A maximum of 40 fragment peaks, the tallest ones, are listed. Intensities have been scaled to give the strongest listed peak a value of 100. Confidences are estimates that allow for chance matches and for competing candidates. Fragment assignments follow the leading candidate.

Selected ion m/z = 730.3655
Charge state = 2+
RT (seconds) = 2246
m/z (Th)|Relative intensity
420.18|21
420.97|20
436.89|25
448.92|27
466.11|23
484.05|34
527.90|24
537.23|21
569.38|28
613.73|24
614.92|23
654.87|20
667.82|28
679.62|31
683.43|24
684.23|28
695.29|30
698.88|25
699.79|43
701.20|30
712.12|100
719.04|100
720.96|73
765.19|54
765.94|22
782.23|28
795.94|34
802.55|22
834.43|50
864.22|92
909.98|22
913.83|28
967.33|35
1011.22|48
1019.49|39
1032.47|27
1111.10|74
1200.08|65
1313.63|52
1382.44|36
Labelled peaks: 448.92 b4, 695.29 b6, 720.96 precursor-H2O²⁺, 765.19 y7, 782.23 b7, 864.22 y8, 1011.22 y9, 1313.63 b12
Peptide: GLDYFVSM[+15.9949]EAALK
Assignment confidence: confident, 99%
Alternative assignments: nothing close
Calculated monoisotopic mass: 1458.7065 Da; Intensity explained: 26%; Backbone bonds with an ion: 5 of 12; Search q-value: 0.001; From protein: Glutamine--fructose-6-phosphate aminotransferase [isomerizing] (glmS, A0A2T5INW7); Location: 471-483

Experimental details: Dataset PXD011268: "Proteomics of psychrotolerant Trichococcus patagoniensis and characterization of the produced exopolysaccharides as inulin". This one is from Trichococcus patagoniensis. Sample conditions: strain: DSM 18806T; material: cells; treatment: growth at 0 °C; extract: French press lysate, in-gel tryptic digest; fraction: gel slice b. Digestion enzyme: trypsin. The peptide ions were fragmented by CID; the mass spectrometer was LTQ Orbitrap. Fragment m/z values are accurate only to about 0.5.